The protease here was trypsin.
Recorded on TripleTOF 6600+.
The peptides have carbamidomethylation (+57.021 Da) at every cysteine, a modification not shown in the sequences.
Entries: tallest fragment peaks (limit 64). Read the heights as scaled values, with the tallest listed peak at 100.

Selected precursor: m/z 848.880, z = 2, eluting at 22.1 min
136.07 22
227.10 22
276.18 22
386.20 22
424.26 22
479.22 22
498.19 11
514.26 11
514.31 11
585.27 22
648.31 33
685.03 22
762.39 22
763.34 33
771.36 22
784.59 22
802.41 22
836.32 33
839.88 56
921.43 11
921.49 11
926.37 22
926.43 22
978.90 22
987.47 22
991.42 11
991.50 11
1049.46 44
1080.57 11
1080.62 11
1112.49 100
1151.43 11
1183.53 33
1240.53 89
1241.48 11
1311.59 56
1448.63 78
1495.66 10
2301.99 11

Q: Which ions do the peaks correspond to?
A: 136.07: Y immonium, 585.27: b(6), 648.31: y(5), 763.34: y(6), 771.36: b(7), 839.88: p-H2O++, 1049.46: b(9), 1112.49: y(8), 1183.53: y(9), 1240.53: y(10), 1311.59: y(11), 1448.63: y(12)

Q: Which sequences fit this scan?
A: FTHAGAWYDGWETR (99%)

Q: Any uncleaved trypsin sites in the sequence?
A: The peptide contains none.

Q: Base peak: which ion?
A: The peak at m/z 1112.49 is y(8): the last 8 residues (WYDGWETR), charge 1+.